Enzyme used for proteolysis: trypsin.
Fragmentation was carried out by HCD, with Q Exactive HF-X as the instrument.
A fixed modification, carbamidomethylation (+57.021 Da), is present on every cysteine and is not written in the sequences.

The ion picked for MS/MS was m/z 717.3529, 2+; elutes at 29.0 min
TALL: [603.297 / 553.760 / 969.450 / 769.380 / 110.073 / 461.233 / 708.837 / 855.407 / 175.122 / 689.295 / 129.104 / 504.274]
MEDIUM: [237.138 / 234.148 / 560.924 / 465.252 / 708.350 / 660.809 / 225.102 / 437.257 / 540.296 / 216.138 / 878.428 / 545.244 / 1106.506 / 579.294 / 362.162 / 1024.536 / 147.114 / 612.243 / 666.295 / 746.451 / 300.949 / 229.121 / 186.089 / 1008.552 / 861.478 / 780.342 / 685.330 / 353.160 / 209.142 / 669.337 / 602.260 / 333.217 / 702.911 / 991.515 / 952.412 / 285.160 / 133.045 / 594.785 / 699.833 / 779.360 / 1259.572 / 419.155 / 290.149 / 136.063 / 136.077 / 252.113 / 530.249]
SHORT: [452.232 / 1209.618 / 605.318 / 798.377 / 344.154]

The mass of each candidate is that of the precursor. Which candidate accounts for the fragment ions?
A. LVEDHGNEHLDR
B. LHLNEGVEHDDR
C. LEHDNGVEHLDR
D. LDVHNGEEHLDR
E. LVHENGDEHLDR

D.

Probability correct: 99%
Assigned peaks: 110.073 [imm. H]; 175.122 [y1]; 209.142 [int(VH-CO)]; 229.121 [b2]; 237.138 [int(VH)]; 252.113 [int(HN)]; 290.149 [y2]; 437.257 [a4]; 465.252 [b4]; 540.296 [y4]; 545.244 [y9-NH3^2]; 553.760 [y9^2]; 579.294 [b5]; 594.785 [y10-NH3^2]; 603.297 [y10^2]; 660.809 [y11^2]; 669.337 [y5]; 708.350 [p-H2O^2]; 708.837 [p-NH3^2]; 798.377 [y6]; 855.407 [y7]; 952.412 [y8-NH3]; 969.450 [y8]; 1106.506 [y9]; 1259.572 [b11]